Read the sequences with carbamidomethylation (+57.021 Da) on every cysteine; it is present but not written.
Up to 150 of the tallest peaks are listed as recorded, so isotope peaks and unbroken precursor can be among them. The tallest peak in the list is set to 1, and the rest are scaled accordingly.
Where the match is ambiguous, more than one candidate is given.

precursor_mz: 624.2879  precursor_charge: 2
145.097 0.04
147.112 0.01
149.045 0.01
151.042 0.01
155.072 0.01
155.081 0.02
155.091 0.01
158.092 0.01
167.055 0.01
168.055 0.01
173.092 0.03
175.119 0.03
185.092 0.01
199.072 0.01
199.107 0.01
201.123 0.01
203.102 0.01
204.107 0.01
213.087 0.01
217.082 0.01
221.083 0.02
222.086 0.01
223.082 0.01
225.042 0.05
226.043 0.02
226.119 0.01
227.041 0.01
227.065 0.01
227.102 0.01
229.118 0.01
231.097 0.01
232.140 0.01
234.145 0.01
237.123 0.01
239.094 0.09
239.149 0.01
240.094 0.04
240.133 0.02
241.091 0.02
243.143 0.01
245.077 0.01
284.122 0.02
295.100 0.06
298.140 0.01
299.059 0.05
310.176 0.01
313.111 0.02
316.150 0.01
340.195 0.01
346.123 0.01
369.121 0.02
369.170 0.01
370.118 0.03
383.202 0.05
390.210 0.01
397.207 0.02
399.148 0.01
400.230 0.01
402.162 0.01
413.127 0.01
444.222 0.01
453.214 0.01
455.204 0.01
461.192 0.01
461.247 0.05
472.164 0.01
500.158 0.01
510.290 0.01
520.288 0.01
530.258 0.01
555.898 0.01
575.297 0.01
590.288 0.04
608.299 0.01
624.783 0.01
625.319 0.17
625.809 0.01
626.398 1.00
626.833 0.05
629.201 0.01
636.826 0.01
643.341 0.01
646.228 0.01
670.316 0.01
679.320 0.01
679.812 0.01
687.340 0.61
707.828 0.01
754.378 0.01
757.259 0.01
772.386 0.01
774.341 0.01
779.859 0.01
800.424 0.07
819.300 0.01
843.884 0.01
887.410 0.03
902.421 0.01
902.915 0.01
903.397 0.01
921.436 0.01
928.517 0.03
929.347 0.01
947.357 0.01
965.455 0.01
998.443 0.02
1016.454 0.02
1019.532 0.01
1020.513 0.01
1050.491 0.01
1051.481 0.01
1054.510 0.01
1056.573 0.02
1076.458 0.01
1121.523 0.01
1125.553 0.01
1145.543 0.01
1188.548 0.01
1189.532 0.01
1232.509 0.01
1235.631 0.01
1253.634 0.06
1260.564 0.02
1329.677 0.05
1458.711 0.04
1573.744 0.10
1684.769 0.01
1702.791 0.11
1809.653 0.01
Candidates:
1. QDM[+15.9949]GLPTGAEGR: near certain
Modified residues: oxidation on M3
Elemental formula: C49H82N16O20S
Theoretical neutral mass: 1246.5612 Da
Matched intensity: 22%
Bond coverage: 5 of 11
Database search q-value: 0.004
Species: Homo sapiens
Measured neutral mass: 1246.561 Da
Peptide ends: one end was not made by the enzyme
Order taken from the database: Q1-G4, T7-E10
Peak annotations: y7 687.340, y8 800.424, y6 590.288, y1 175.119, y7-NH3 670.316, y2 232.140, b2-NH3 227.065, y1-NH3 158.092

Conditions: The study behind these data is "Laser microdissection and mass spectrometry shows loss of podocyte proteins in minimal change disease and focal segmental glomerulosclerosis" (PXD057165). Species sampled: Homo sapiens. Sample conditions: material: kidney glomeruli (laser-microdissected, FFPE biopsy); clinical group: membranous nephropathy. Cleaved with trypsin. Instrument for these spectra: Q Exactive.